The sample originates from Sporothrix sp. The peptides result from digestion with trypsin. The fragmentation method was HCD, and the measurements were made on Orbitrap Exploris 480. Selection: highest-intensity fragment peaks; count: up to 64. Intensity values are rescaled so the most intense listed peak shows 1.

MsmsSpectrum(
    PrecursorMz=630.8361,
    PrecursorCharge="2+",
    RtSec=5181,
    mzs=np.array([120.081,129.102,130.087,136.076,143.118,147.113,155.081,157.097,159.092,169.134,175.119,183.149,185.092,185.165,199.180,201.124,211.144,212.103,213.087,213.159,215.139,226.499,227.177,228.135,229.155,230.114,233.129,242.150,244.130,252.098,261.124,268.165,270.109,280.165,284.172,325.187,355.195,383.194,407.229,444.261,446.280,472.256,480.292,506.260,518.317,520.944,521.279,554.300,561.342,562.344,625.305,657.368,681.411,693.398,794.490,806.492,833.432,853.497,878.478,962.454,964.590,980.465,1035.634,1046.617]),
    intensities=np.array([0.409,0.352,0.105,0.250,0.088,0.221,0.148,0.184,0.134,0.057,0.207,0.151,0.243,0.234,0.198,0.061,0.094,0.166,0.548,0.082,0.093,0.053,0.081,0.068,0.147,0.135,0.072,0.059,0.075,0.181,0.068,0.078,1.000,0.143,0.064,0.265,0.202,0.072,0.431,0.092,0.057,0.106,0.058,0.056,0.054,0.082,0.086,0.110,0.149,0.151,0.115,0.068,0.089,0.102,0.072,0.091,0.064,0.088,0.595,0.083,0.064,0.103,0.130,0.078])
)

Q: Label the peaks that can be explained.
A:
- 147.113: y1
- 407.229: y3
- 554.300: y4
- 878.478: y7
- 213.087: b2
- 270.109: b3
- 383.194: b4
- 129.102: y1-H2O
- 130.087: y1-NH3
- 252.098: b3-H2O
- 185.092: a2
- 355.195: a4
- 155.081: int PG
- 183.149: int IP-CO
- 211.144: int IP
- 212.103: int PN
- 228.135: int NL
- 233.129: int PY-CO
- 261.124: int PY
- 268.165: int PGI
- 325.187: int IPN
- 472.256: int PNLF
- 521.279: int LFPY
- 120.081: immonium F
- 136.076: immonium Y

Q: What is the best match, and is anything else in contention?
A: DPGIPNLFPYK
Confidence: firm
Competing matches: none

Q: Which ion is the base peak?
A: You are looking at b3 at m/z 270.109, which corresponds to the first 3 residues (DPG), charge 1+.